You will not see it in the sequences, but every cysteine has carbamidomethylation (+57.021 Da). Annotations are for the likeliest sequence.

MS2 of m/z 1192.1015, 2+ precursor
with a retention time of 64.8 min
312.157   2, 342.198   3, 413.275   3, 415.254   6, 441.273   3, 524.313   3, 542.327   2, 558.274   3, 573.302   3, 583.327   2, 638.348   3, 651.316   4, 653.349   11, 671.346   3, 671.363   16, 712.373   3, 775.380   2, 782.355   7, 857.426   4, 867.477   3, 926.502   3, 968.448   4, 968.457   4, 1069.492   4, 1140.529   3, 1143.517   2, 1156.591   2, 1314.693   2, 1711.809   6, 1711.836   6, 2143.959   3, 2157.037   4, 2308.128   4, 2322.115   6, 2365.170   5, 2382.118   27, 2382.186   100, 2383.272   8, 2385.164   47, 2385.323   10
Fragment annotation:
651.316,y5
782.355,y6
968.448,y8
1069.492,y9
1140.529,y10
2157.037,y19
342.198,b3
441.273,b4
542.327,b5
671.363,b6
867.477,b8
1314.693,b12
524.313,b5-H2O
653.349,b6-H2O
413.275,a4
573.302,internal PVTQF
Sequence: LIDVTEPVTQFATSVMNFNEK
Estimated confidence: high
Modified residues: none
Formula: C106H167N25O35S
Share of listed intensity explained: 22%
Bonds covered: 11 of 20
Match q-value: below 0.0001
Residues the ladder does not order: P7-V8, T9-F11, S14-V15, N17-K21

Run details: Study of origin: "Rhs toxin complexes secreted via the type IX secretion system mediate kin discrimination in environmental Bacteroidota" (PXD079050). The biological material was derived from Chryseobacterium nematophagum. Experimental condition: material: culture supernatant (secreted proteins); time: overnight culture; extract: TCA precipitation. Proteins were digested with trypsin. Instrument | timsTOF HT.